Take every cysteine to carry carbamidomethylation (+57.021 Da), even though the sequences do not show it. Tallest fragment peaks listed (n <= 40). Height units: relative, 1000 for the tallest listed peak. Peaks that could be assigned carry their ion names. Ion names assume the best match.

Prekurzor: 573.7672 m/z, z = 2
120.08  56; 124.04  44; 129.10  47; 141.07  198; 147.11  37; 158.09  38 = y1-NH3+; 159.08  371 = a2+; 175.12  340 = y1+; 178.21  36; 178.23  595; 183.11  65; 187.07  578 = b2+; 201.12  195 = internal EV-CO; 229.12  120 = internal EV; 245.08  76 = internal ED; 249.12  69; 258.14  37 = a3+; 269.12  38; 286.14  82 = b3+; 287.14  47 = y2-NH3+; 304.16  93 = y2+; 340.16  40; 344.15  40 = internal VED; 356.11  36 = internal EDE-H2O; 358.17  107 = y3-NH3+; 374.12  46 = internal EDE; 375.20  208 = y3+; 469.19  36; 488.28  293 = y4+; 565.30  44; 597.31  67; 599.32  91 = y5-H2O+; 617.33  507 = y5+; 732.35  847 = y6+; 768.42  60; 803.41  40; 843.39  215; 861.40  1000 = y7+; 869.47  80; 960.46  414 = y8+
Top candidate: GEVEDELAER
Estimated probability: 0.99
Also possible: none
Formula: C46H75N13O21; Monoisotopic mass: 1145.5200 Da; Error: -0.2 ppm; Explained intensity: 76%; Bonds covered: 8 of 9; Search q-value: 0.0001; Precursor neutral mass: 1145.520 Da; Order not fixed by the main ion series: G1-E2

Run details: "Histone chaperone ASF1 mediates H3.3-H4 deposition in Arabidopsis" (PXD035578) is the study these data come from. The sample was taken from Arabidopsis thaliana. Experimental condition: strain: Col-0; method: IP-MS, 140 min gradient, Orbitrap. Protein cleavage by trypsin. Dissociation method: HCD.